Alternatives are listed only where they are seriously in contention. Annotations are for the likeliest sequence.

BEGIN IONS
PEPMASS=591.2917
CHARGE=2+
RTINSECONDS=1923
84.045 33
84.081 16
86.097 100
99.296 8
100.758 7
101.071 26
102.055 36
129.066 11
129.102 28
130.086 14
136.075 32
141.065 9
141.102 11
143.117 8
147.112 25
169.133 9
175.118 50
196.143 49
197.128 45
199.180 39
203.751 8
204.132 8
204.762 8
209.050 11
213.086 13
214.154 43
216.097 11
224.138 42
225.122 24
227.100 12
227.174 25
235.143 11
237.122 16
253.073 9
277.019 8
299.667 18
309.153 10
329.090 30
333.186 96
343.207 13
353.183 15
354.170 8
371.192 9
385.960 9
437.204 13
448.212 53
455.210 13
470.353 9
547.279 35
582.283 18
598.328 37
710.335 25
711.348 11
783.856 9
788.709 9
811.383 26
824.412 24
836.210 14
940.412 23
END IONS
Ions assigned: 175.118 (y_1 +R), 333.186 (y_3 +SA), 448.212 (y_4 +N[+0.9840]), 547.279 (y_5 +V), 710.335 (y_6 +Y), 811.383 (y_7 +T), 371.192 (b_3 +QLE), 224.138 (b_2-H2O), 225.122 (b_2-NH3), 353.183 (b_3-H2O), 455.210 (b_4-NH3), 101.071 (a_1), 214.154 (a_2), 582.283 (p-H2O 2+), 84.045 (E-H2O immonium), 86.097 (L/I immonium), 102.055 (E immonium), 136.075 (Y immonium)
Proposed sequence: QLETYVN[+0.9840]SAR - very strong
Elemental formula: C50H80N14O19
Monoisotopic mass: 1180.5724 Da
Error: -3.0 ppm
Bond coverage: 6 of 9
Order taken from the database: Q1-E3, S8-A9

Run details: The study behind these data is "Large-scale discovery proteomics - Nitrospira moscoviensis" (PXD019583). The sample is from Nitrospira moscoviensis. Sample conditions: run type: fraction series; strain: M-1; genome: NZ_CP011801.1; material: cells; medium: NOB mineral salts medium with nitrite; setting: membrane bioreactor, steady state; extract: soluble protein fraction, high pH reversed-phase fractionated; fraction: high pH fraction 2. enzyme=trypsin. The data come from Q Exactive.